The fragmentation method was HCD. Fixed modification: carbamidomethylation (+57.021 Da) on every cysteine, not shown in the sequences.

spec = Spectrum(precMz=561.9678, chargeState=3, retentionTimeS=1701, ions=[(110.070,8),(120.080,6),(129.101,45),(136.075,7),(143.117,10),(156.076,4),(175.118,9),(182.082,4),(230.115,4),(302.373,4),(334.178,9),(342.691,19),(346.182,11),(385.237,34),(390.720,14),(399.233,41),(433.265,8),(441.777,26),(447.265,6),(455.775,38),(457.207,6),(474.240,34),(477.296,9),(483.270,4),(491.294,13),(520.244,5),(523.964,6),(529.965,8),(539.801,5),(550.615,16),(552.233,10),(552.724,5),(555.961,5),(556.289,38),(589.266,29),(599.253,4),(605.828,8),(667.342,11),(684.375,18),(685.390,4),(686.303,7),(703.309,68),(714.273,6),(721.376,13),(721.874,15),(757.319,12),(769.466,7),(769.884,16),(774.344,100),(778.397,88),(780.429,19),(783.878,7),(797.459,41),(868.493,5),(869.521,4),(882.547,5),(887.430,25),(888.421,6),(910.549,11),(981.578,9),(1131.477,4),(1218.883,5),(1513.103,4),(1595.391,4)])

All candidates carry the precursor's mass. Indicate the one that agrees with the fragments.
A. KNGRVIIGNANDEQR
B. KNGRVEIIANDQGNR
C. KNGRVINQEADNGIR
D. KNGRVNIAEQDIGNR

B.

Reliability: 99%
Annotation:
  175.118 y1
  334.178 b6-NH3(2+)
  342.691 b6(2+)
  346.182 y3
  390.720 b7-NH3(2+)
  399.233 b7(2+)
  447.265 b8-NH3(2+)
  455.775 b8(2+)
  474.240 y4
  491.294 b9(2+)
  539.801 b10-NH3(2+)
  555.961 parent-H2O(3+)
  556.289 parent-NH3(3+)
  589.266 y5
  605.828 b11(2+)
  684.375 b6
  703.309 y6
  721.376 y13(2+)
  721.874 y13(2+)+i
  757.319 y7-NH3
  769.466 a7
  769.884 y14-NH3(2+)
  774.344 y7
  778.397 y14(2+)
  780.429 b7-NH3
  797.459 b7
  882.547 a8
  887.430 y8
  910.549 b8
  981.578 b9